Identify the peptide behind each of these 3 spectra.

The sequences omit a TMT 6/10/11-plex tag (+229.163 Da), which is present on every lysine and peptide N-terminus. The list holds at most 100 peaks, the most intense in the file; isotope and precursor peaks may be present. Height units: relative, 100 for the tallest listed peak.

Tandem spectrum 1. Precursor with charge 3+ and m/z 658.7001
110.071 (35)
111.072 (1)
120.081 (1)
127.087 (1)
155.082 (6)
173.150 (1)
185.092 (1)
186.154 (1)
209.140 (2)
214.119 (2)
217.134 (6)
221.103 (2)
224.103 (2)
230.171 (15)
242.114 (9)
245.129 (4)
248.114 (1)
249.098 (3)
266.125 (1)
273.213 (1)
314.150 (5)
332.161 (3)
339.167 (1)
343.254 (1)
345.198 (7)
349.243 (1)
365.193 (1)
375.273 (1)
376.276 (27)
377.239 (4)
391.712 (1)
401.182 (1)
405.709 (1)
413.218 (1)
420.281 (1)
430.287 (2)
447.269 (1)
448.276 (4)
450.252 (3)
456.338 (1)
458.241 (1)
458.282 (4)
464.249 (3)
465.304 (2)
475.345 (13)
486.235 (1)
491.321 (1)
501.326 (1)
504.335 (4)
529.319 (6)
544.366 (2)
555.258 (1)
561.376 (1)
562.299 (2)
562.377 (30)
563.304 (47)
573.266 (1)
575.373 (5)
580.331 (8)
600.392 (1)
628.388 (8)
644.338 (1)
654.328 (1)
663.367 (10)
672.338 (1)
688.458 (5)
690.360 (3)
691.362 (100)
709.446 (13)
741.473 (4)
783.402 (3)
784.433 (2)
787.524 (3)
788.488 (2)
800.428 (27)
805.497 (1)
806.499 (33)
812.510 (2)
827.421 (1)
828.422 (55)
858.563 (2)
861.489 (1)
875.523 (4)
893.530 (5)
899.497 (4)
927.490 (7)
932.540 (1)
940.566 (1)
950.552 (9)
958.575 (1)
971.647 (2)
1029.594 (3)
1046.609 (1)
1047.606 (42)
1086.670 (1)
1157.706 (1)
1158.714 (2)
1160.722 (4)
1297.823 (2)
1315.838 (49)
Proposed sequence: FADQHVPGSPFSVK
Probability: 99%
Precursor error: +0.4 ppm
Backbone bonds with an ion: 13 of 13
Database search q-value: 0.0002
Assignments:
376.276 y1+ +K
475.345 y2+ +V
562.377 y3+ +S
709.446 y4+ +F
806.499 y5+ +P
893.530 y6+ +S
447.269 y6++
950.552 y7+ +G
1047.606 y8+ +P
377.239 b1+ +F
448.276 b2+ +A
563.304 b3+ +D
691.362 b4+ +Q
828.422 b5+ +H
927.490 b6+ +V
464.249 b6++
544.366 y3-H2O+
788.488 y5-H2O+
875.523 y6-H2O+
932.540 y7-H2O+
1029.594 y8-H2O+
405.709 b5-H2O++
349.243 a1+
420.281 a2+
663.367 a4+
800.428 a5+
899.497 a6+
127.087 int PG-CO
155.082 int PG
185.092 int SP
217.134 int PF-CO
224.103 int PGS-H2O
242.114 int PGS
245.129 int PF
266.125 int QH
314.150 int SPF-H2O
332.161 int SPF
339.167 int PGSP
365.193 int QHV
486.235 int PGSPF
573.266 int PGSPFS
110.071 Imm-H
120.081 Imm-F
230.171 whole tag

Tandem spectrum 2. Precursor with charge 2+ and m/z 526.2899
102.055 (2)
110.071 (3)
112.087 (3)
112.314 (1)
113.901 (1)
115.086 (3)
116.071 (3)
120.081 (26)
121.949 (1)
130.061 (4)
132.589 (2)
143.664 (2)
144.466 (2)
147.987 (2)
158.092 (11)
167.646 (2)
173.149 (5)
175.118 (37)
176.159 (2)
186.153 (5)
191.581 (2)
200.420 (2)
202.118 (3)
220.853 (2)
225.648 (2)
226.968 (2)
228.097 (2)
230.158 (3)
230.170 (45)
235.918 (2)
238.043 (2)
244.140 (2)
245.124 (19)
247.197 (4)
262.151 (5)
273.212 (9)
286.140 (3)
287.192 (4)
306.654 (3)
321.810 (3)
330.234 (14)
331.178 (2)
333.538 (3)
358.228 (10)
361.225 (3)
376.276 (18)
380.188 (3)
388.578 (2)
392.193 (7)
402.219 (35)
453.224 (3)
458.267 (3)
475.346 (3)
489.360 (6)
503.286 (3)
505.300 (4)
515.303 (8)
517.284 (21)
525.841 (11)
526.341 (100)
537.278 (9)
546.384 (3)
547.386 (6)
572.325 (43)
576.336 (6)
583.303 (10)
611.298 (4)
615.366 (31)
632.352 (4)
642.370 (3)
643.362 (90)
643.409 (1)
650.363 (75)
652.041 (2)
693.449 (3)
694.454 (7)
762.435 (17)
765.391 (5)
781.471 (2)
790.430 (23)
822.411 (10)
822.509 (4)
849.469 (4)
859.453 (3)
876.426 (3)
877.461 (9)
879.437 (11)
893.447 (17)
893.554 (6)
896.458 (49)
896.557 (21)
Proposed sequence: GDLGAFSR
Probability: 99%
Precursor error: -0.8 ppm
Backbone bonds with an ion: 7 of 7
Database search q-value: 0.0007
Assignments:
175.118 y1+ +R
262.151 y2+ +S
537.278 y5+ +GAF
650.363 y6+ +L
765.391 y7+ +D
287.192 b1+ +G
402.219 b2+ +D
515.303 b3+ +L
572.325 b4+ +G
643.362 b5+ +A
790.430 b6+ +F
877.461 b7+ +S
158.092 y1-NH3+
244.140 y2-H2O+
245.124 y2-NH3+
392.193 y3-NH3+
632.352 y6-H2O+
859.453 b7-H2O+
615.366 a5+
762.435 a6+
849.469 a7+
517.284 p-H2O++
286.140 int DLG
112.087 Imm-R-NH3
120.081 Imm-F
230.170 whole tag

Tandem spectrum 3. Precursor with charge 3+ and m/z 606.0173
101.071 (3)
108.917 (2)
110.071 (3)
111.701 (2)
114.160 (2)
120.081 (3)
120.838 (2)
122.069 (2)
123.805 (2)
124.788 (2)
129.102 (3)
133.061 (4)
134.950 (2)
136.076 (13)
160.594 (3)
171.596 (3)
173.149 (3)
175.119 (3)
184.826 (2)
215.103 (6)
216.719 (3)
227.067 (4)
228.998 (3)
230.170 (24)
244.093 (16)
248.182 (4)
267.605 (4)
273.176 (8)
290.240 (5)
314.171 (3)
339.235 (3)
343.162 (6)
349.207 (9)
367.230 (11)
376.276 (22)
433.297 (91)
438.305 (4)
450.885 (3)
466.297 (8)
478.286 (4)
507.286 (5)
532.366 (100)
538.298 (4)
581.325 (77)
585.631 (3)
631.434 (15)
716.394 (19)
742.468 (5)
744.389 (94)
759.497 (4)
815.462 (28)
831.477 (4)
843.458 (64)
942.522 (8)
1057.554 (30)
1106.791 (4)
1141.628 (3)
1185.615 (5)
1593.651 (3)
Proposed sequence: HVDYVVDQVVGK
Probability: 99%
Precursor error: +0.2 ppm
Backbone bonds with an ion: 11 of 11
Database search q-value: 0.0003
Assignments:
376.276 y1+ +K
433.297 y2+ +G
532.366 y3+ +V
631.434 y4+ +V
759.497 y5+ +Q
367.230 b1+ +H
466.297 b2+ +V
581.325 b3+ +D
744.389 b4+ +Y
843.458 b5+ +V
942.522 b6+ +V
1057.554 b7+ +D
1185.615 b8+ +Q
742.468 y5-NH3+
339.235 a1+
438.305 a2+
716.394 a4+
815.462 a5+
215.103 int VD
244.093 int DQ
314.171 int VVD
343.162 int VDQ
101.071 Imm-Q
110.071 Imm-H
136.076 Imm-Y
230.170 whole tag

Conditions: Sampled organism(s): Canis lupus familiaris. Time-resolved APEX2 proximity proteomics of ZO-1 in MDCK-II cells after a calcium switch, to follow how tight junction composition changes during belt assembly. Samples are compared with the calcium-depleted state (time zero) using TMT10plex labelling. Proteins were proteolysed with trypsin. Instrument | Orbitrap Fusion Lumos.